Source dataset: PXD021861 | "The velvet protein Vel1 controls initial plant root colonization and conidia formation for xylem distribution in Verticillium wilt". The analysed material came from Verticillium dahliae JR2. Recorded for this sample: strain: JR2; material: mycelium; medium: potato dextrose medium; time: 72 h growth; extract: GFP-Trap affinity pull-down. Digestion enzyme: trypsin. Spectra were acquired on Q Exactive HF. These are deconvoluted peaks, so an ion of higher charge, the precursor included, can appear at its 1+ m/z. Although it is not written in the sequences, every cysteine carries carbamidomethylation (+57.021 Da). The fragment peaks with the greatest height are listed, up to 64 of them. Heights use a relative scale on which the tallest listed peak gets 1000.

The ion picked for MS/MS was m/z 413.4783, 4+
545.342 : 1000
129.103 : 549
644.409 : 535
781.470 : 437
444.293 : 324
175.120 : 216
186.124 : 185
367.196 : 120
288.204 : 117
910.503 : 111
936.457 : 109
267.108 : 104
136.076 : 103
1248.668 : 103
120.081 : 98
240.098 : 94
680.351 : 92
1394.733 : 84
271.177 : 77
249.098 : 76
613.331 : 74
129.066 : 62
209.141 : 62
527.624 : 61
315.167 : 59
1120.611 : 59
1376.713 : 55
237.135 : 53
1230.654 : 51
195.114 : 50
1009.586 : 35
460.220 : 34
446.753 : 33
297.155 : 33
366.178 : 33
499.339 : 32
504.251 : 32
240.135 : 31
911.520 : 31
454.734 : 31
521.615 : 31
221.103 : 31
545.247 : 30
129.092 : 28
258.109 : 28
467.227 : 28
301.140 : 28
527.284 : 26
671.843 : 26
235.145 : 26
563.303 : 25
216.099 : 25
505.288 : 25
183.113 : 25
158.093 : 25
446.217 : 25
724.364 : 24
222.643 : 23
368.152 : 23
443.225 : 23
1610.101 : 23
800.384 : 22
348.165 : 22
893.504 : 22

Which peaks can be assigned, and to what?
{"y1": 175.120, "y2": 288.204, "y4": 444.293, "y5": 545.342, "y6": 644.409, "y7": 781.470, "y8": 910.503, "y9": 1009.586, "y9^2+": 505.288, "y12": 1394.733, "y14^3+": 527.284, "b2": 129.066, "b9^2+": 504.251, "y1-NH3": 158.093, "y2-NH3": 271.177, "y8-H2O^2+": 446.753, "y10-NH3": 1120.611, "y11-NH3": 1248.668, "y12-H2O": 1376.713, "b3-NH3": 240.135, "b3-H2O^2+": 120.081, "b7-NH3": 724.364, "internal-GK": 186.124, "internal-HV-CO": 209.141, "internal-HV": 237.135, "internal-EQ-H2O": 240.098, "internal-EH-H2O": 249.098, "internal-EQ": 258.109, "internal-EH": 267.108, "internal-GKE-H2O": 297.155, "internal-GKE": 315.167, "internal-VEH-H2O": 348.165, "internal-VEH": 366.178, "internal-GKEQ": 443.225, "internal-EHVT": 467.227}

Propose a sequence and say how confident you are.
AGKEQQVEHVTGVLR
Probability correct: 99%

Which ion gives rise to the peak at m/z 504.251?
m/z 504.251 is b9^2+: the first 9 residues (AGKEQQVEH), charge 2+.